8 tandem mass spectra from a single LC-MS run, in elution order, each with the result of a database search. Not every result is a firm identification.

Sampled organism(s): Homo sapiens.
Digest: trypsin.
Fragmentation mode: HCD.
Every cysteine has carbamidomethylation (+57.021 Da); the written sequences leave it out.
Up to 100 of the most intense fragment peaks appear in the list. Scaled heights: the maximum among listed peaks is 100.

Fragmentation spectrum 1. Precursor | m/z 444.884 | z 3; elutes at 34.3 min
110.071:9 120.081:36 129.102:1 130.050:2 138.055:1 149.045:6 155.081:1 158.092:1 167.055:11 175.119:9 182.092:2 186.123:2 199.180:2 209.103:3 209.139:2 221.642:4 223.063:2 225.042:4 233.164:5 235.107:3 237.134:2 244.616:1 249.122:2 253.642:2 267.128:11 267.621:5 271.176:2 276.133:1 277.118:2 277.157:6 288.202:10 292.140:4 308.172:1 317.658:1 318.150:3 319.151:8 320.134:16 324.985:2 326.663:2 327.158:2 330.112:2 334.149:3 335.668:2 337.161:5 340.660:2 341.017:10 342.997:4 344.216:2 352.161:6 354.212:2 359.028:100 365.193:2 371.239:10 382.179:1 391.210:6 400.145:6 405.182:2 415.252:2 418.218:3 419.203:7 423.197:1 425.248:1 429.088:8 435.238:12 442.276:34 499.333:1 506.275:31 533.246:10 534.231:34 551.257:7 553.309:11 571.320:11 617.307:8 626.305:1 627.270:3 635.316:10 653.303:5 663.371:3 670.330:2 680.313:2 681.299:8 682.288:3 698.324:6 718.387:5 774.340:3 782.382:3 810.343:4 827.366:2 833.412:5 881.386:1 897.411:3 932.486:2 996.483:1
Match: QAHVDFEAM[+15.9949]LR
Estimated confidence: secure, 99%
Fragment matches:
- 120.08: imm F
- 534.23: b5-NH3
- 442.28: y4-CH4SO
- 506.28: y4
- 320.13: b3-NH3
- 435.24: y3
- 267.13: b5-H2O^2
- 571.32: y5-CH4SO
- 288.20: y2
- 371.24: y3-CH4SO
- 533.25: b5-H2O
- 635.32: y5
- 110.07: imm H
- 175.12: y1
- 681.30: b6-NH3
- 319.15: b3-H2O
- 617.31: y5-H2O
- 419.20: b4-NH3
- 551.26: b5
- 698.32: b6
- 352.16: int HVD
- 833.41: y7-CH4SO
- 718.39: y6-CH4SO
- 267.62: b5-NH3^2
- 337.16: b3
- 810.34: b7-NH3
- 221.64: y4-CH4SO^2
- 782.38: y6
- 209.10: int AH
- 418.22: b4-H2O
- 897.41: y7
- 271.18: y2-NH3
- 932.49: y8-CH4SO
- 670.33: a6
- 237.13: int HV
- 680.31: b6-H2O
- 209.14: int HV-CO
- 827.37: b7
- 277.12: int FE
- 182.09: b2-H2O
- 405.18: b7-H2O^2
- 249.12: int FE-CO
- 340.66: b6-H2O^2
- 253.64: y4^2
- 423.20: int AHVD
- 996.48: y8
- 158.09: y1-NH3
- 276.13: b5^2
- 308.17: int AHV

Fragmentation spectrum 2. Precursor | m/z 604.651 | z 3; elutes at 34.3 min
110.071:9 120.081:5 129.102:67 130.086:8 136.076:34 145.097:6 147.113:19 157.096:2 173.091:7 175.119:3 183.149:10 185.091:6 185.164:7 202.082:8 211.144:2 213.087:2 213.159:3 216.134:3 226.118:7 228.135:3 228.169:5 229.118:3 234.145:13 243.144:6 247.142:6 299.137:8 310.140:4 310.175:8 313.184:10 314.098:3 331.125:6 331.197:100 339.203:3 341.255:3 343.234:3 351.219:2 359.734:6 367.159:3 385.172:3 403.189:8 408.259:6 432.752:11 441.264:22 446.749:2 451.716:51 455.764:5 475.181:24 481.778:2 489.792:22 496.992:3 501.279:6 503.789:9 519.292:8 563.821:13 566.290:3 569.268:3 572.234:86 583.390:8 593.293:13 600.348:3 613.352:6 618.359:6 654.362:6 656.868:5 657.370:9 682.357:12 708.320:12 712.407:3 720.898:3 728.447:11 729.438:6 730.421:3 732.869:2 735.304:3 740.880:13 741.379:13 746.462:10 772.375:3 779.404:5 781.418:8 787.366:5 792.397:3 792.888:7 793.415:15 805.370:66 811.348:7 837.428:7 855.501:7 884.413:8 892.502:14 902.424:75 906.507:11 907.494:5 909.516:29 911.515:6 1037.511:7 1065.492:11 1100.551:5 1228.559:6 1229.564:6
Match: KVLNKYYPPDFDPSK picked at isotope +1
Estimated confidence: probable, 90%
Fragment matches:
- 331.20: y3
- 572.23: int PPDFD
- 902.42: y8
- 129.10: y1-H2O
- 805.37: y7
- 451.72: y8^2
- 136.08: imm Y
- 909.52: b7
- 475.18: int PDFD
- 147.11: y1
- 892.50: b7-NH3
- 593.29: y5
- 234.15: y2
- 741.38: b12^2 isotope
- 740.88: b12^2
- 708.32: y6
- 728.45: b6-H2O
- 1065.49: y9
- 313.18: y3-H2O
- 746.46: b6
- 503.79: b8^2
- 130.09: y1-NH3
- 583.39: b5
- 884.41: y8-H2O
- 519.29: int LNKY
- 403.19: y7^2
- 185.16: int VL-CO
- 1229.56: y10 isotope
- 185.09: int PS
- 1228.56: y10
- 243.14: int NK
- 120.08: imm F
- 228.17: b2
- 787.37: y7-H2O
- 310.14: int PPD
- 213.16: int VL
- 569.27: int NKYY
- 216.13: y2-H2O
- 792.40: y13^2
- 228.14: int LN
- 341.26: b3
- 211.14: b2-NH3
- 157.10: y3-H2O^2
- 446.75: b7-NH3^2
- 213.09: int PD

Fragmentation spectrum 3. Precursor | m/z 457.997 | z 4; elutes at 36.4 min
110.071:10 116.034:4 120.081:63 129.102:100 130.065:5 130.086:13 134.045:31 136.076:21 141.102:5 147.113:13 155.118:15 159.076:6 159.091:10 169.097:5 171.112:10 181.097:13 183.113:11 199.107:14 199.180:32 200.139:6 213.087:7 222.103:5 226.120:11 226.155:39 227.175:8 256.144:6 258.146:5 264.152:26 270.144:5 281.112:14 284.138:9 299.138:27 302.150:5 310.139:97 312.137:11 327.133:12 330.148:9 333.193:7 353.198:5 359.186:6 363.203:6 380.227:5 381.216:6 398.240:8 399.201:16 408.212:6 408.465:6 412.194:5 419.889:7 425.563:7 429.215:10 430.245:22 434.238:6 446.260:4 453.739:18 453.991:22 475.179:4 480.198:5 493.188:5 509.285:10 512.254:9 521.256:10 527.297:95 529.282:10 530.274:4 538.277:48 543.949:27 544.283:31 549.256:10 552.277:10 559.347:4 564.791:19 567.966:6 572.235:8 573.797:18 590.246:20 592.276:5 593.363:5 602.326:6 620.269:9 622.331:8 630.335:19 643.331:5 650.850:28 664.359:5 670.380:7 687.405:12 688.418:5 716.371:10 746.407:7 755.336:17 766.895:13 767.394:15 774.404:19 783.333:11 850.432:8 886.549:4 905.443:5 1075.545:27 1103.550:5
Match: KAPTMPKPQWHPPWK
Estimated confidence: secure, 99%
Fragment matches:
- 129.10: y1-H2O
- 527.30: y4
- 538.28: y8^2
- 544.28: y13^3 isotope
- 650.85: y10^2
- 543.95: y13^3
- 1075.55: y8
- 264.15: y4^2
- 453.99: precursor-NH3^4 isotope
- 430.25: y3
- 774.40: int PKPQWH
- 453.74: precursor-NH3^4
- 767.39: y12^2 isotope
- 147.11: y1
- 130.09: y1-NH3
- 766.90: y12^2
- 183.11: b2-NH3
- 312.14: int PTM-H2O
- 110.07: imm H
- 549.26: int PQWH
- 716.37: y11^2
- 509.29: y4-H2O
- 529.28: b5
- 159.09: imm W
- 330.15: int PTM
- 512.25: b5-NH3
- 398.24: b4
- 850.43: y6
- 333.19: y2
- 434.24: y10^3
- 381.22: b4-NH3
- 359.19: y8^3
- 602.33: y9^2
- 408.47: y13^4 isotope
- 200.14: b2
- 408.21: y13^4
- 270.14: int APT
- 643.33: b11-NH3^2
- 664.36: y5
- 380.23: b4-H2O

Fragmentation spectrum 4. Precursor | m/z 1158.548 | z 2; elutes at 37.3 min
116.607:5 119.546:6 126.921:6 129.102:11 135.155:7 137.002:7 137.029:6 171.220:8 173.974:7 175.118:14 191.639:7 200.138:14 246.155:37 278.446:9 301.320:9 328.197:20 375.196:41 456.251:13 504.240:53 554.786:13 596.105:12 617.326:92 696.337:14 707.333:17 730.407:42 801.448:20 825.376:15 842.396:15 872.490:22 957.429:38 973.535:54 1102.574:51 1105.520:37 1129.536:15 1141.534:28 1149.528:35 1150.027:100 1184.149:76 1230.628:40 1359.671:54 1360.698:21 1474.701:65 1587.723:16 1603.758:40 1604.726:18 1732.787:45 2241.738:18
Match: [+43.0058]-RQQQEEDEQETAALLEEAR
Estimated confidence: probable, 90%
Fragment matches:
- 1150.03: precursor-NH3^2
- 617.33: y5
- 1474.70: y13
- 973.54: y9
- 1359.67: y12
- 504.24: y4
- 1102.57: y10
- 1732.79: y15
- 730.41: y6
- 375.20: y3
- 1230.63: y11
- 1603.76: y14
- 246.16: y2
- 1149.53: precursor-H2O^2
- 872.49: y8
- 801.45: y7
- 175.12: y1

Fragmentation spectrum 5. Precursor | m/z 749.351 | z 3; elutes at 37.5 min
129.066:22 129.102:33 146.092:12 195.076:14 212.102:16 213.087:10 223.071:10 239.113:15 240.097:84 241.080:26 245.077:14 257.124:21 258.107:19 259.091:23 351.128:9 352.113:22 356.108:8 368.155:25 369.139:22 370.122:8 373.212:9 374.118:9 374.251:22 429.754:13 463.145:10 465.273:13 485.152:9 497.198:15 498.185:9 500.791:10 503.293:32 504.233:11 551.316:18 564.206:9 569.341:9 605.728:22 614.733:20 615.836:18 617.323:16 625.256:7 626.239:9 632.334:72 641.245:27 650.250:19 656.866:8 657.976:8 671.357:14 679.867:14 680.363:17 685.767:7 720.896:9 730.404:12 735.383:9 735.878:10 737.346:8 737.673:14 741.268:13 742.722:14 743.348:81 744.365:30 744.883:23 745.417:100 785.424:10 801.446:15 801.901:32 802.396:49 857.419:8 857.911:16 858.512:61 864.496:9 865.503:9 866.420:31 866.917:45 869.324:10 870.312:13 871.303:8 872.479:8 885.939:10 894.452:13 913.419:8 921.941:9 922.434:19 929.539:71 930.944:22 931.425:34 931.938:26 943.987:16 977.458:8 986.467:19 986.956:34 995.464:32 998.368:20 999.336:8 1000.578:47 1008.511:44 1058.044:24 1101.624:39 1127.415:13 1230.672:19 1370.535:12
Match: QQQ[+0.9840]EEDEQETAALLEEARK
Estimated confidence: uncertain, 55%
Other candidates: QQQEEDEQ[+0.9840]ETAALLEEARK, uncertain, 40%
These differ only in where the modification sits.
Fragment matches (top candidate):
- 745.42: y6
- 240.10: b2-NH3
- 743.35: precursor-H2O^3
- 632.33: y5
- 929.54: y8
- 802.40: y14^2 isotope
- 1000.58: y9
- 866.92: y15^2 isotope
- 1101.62: y10
- 986.96: y17-NH3^2
- 129.10: y1-H2O
- 995.46: y17^2
- 503.29: y4
- 801.90: y14^2
- 866.42: y15^2
- 241.08: int Q[+0.9840]E-H2O
- 368.16: b3-H2O
- 259.09: int Q[+0.9840]E
- 369.14: b3-NH3
- 930.94: y16^2
- 374.25: y3
- 257.12: b2
- 998.37: b8-H2O
- 922.43: y16-NH3^2
- 258.11: int QQ[+0.9840]
- 1230.67: y11
- 986.47: y17-H2O^2
- 551.32: y10^2
- 615.84: y11^2
- 680.36: y12^2 isotope
- 857.91: y15-NH3^2
- 497.20: b4-H2O
- 239.11: b2-H2O
- 245.08: int ED
- 679.87: y12^2
- 671.36: y12-NH3^2
- 741.27: b6-H2O
- 429.75: y7^2
- 465.27: y8^2
- 1127.42: b9-H2O
- 870.31: b7-H2O
- 1370.54: b12-H2O
- 735.88: y13-NH3^2
- 500.79: y9^2
- 735.38: y13-H2O^2
- 373.21: y6^2
- 374.12: int EED
- 626.24: b5-H2O
- 921.94: y16-H2O^2
- 498.19: b4-NH3
- 356.11: int EED-H2O
- 857.42: y15-H2O^2

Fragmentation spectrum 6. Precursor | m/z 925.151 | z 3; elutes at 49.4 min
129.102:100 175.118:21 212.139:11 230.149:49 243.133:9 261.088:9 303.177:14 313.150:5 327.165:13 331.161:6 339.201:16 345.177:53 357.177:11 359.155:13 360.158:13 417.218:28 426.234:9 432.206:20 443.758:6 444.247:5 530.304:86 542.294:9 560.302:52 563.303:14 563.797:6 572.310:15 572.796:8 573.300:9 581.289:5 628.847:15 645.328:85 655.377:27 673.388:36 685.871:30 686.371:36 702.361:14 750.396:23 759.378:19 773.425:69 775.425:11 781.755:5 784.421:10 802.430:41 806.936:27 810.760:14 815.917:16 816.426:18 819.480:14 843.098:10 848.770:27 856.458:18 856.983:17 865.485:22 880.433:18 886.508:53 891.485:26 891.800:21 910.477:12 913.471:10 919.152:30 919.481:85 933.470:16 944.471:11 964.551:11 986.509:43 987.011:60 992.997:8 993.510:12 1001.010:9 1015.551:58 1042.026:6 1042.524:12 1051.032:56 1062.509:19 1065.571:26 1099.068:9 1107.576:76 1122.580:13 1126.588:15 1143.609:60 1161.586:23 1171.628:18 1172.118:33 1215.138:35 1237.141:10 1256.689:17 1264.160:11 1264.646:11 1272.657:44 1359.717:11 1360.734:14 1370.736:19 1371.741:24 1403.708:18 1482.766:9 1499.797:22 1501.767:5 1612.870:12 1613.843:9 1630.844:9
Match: TKDSKLEMEVLENLQELKDLNQR
Estimated confidence: secure, 99%
Fragment matches:
- 530.30: y4
- 645.33: y5
- 919.48: precursor-NH3^3
- 1107.58: y18^2
- 773.43: y6
- 1143.61: y9
- 987.01: y16^2 isotope
- 1015.55: y8
- 1051.03: y17^2
- 345.18: b3
- 886.51: y7
- 560.30: b5
- 230.15: b2
- 1272.66: y21^2
- 986.51: y16^2
- 802.43: b7
- 686.37: y11^2 isotope
- 673.39: b6
- 1215.14: y20^2
- 685.87: y11^2
- 919.15: precursor-H2O^3
- 417.22: y3
- 848.77: y21^3
- 806.94: y13^2
- 655.38: b6-H2O
- 1371.74: y11 isotope
- 1161.59: b10
- 750.40: y12^2
- 175.12: y1
- 432.21: b4
- 759.38: b13^2
- 1370.74: y11
- 1062.51: b9
- 1171.63: y19^2
- 856.46: y14^2
- 1403.71: b12
- 816.43: b14^2 isotope
- 1256.69: y10
- 933.47: b8
- 815.92: b14^2
- 572.31: y9^2
- 628.85: y10^2
- 1126.59: y9-NH3
- 563.30: y9-H2O^2
- 702.36: b12^2
- 303.18: y2
- 360.16: int MEV
- 327.17: b3-H2O
- 1122.58: b19^2
- 1612.87: y13
- 1042.52: y17-NH3^2
- 944.47: b16^2
- 357.18: int LEN
- 212.14: b2-H2O
- 784.42: b7-H2O
- 1099.07: y18-NH3^2
- 1630.84: b14
- 542.29: b5-H2O
- 261.09: int EM
- 1001.01: b17^2
- 243.13: int LE
- 1482.77: y12-NH3
- 331.16: int KDS
- 443.76: y7^2
- 1042.03: y17-H2O^2
- 563.80: y9-NH3^2
- 444.25: int DSKL
- 313.15: int KDS-H2O
- 581.29: b10^2

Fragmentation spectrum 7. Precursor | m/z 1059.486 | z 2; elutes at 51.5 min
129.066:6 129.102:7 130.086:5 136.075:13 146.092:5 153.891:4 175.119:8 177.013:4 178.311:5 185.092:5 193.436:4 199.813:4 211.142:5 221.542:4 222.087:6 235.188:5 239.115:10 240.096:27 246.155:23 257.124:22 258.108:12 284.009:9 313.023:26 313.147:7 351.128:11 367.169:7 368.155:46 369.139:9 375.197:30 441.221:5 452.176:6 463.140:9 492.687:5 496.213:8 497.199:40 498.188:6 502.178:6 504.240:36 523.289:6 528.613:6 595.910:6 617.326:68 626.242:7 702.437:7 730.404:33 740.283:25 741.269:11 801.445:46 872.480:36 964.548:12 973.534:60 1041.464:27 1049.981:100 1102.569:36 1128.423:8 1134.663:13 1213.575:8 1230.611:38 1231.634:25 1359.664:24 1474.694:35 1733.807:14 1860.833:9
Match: QQQEEDEQETAALLEEAR picked at isotope +1
Estimated confidence: probable, 90%
Fragment matches:
- 1049.98: precursor-H2O^2
- 617.33: y5
- 973.53: y9
- 801.45: y7
- 368.16: b3-NH3
- 497.20: b4-NH3
- 872.48: y8
- 504.24: y4
- 1102.57: y10
- 1474.69: y13
- 730.40: y6
- 375.20: y3
- 240.10: b2-NH3
- 740.28: b6-H2O
- 1359.66: y12
- 246.16: y2
- 257.12: b2
- 258.11: int QE
- 741.27: b6-NH3
- 239.12: b2-H2O
- 1860.83: y16
- 496.21: b4-H2O
- 175.12: y1
- 367.17: b3-H2O
- 626.24: b5-NH3
- 502.18: int QEED

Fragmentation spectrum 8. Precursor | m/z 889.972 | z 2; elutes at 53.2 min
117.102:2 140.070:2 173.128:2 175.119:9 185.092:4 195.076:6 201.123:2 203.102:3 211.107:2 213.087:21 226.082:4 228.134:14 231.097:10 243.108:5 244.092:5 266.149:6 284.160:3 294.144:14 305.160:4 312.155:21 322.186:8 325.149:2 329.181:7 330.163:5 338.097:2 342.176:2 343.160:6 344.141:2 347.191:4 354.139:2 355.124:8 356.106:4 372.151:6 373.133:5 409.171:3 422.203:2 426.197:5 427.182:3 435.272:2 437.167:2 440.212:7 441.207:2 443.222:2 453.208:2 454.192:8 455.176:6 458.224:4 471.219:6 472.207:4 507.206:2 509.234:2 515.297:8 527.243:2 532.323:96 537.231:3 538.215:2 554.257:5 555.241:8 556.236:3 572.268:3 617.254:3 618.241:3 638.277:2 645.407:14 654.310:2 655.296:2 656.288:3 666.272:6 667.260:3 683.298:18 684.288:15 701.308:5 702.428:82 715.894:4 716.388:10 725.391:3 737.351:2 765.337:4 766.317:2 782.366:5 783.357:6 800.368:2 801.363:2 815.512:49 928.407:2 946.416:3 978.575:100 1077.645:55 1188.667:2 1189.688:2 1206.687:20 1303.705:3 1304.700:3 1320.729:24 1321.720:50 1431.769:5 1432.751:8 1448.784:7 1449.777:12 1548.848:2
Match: ETVQNEVYLGLPIFR picked at isotope +1
Estimated confidence: favoured, 70%
Other candidates: ETVQN[+0.9840]EVYLGLPIFR, outside chance, 15%
The extra dalton could be deamidation or an isotope peak.
Fragment matches (top candidate):
- 978.58: y8
- 532.32: y4
- 702.43: y6
- 1077.65: y9
- 815.51: y7
- 1320.73: y11
- 312.16: b3-H2O
- 213.09: b2-H2O
- 1206.69: y10
- 683.30: b6-H2O
- 684.29: b6-NH3
- 645.41: y5
- 228.13: int VQ
- 1449.78: y12 isotope
- 716.39: y12-NH3^2
- 231.10: b2
- 175.12: y1
- 515.30: y4-NH3
- 322.19: y2
- 555.24: b5-NH3
- 440.21: b4-H2O
- 329.18: int TVQ
- 1448.78: y12
- 372.15: int QNE
- 343.16: int NEV
- 471.22: int VQNE
- 783.36: b7-NH3
- 243.11: int QN
- 244.09: int NE
- 554.26: b5-H2O
- 1431.77: y12-NH3
- 782.37: b7-H2O
- 701.31: b6
- 330.16: b3
- 458.22: b4
- 715.89: y12-H2O^2
- 226.08: int NE-H2O
- 305.16: y2-NH3
- 203.10: a2
- 572.27: b5
- 946.42: b8-NH3
- 1304.70: y11-NH3 isotope
- 1303.71: y11-NH3
- 342.18: int VQN
- 354.14: int QNE-H2O
- 435.27: y3
- 201.12: int TV
- 325.15: int NEV-H2O
- 173.13: int TV-CO
- 443.22: int TVQN
- 1188.67: y10-H2O